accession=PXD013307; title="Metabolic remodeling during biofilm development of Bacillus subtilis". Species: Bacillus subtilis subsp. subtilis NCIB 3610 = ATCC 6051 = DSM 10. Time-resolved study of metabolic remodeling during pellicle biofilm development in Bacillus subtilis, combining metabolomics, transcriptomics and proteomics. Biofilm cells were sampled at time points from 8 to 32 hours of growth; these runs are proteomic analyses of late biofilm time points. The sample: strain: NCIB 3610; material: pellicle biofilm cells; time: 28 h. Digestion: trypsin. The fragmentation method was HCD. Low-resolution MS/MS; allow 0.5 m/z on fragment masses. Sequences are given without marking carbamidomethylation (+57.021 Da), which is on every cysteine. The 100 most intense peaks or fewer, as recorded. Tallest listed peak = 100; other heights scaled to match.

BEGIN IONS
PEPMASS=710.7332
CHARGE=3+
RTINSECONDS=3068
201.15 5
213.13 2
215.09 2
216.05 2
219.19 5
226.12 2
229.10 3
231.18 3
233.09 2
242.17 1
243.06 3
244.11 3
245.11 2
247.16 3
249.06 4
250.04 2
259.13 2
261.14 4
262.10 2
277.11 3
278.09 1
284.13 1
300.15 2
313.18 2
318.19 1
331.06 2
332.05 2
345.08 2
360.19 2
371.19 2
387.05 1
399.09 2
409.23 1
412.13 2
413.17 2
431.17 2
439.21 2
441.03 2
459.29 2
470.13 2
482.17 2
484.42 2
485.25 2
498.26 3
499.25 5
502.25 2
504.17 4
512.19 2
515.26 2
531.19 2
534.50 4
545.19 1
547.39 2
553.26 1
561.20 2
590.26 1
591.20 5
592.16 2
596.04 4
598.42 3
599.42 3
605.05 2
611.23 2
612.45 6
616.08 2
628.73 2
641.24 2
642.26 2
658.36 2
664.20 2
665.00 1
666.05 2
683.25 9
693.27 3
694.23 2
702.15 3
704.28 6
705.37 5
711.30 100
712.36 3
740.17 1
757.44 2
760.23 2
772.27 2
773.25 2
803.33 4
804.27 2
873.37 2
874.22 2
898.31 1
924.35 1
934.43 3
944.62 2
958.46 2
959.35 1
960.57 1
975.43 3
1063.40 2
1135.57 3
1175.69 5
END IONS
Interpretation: KTTKPVLEVAEMVLSGSVNK
Probability: 99%
Mods: none
Molecular formula: C93H164N24O30S
Theoretical neutral mass: 2129.1766 Da
Precursor error: +0.6 ppm
Explained intensity: 16%
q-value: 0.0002
Protein match: Acetylglutamate kinase (argB, P68729)
Species: Bacillus subtilis
Precursor neutral mass: 2129.178 Da
Ion assignments: y7 = 704.28 | y6 = 591.20 | b9^2+ = 499.25 | y2 = 261.14 | b10^2+ = 534.50 | y5 = 504.17 | y8 = 803.33 | y2-18 = 243.06 | y9 = 934.43 | y8 13C = 804.27 | y6 13C = 592.16 | a4 = 431.17 | y10 = 1063.40 | y3 = 360.19 | b4 = 459.29 | b3 = 331.06 | b12^2+ = 664.20